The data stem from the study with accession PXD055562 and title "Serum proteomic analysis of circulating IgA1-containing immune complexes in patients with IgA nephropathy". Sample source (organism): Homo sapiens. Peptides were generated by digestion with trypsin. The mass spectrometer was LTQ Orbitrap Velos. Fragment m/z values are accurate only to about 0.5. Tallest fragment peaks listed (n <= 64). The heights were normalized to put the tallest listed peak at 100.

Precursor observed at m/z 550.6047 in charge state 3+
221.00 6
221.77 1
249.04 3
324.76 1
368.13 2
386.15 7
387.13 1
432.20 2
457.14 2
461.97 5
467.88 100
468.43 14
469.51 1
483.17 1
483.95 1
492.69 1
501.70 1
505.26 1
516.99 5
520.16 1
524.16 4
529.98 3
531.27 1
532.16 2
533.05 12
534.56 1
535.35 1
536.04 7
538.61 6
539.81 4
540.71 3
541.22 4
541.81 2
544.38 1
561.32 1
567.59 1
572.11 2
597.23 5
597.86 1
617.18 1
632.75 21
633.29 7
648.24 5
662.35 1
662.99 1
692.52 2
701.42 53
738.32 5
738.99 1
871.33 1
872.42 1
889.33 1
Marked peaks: 648.24: y5; 597.23: y10^2+; 632.75: y11^2+ +A; 701.42: y12^2+ +H; 467.88: y12^3+; 516.99: y13^3+ +F; 249.04: b2 +TF; 386.15: b3 +H; 572.11: b5 +AD; 738.32: b13^2+; 221.00: a2; 387.13: b3 isotope
Peptide call: TFHADICTLSEKER
Posterior probability: 99%
Modified residues: none
Calculated monoisotopic mass: 1648.7879 Da
Error: +2.6 ppm
Backbone bonds with an ion: 7 of 13
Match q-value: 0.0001
From protein: Albumin (ALB, P02768)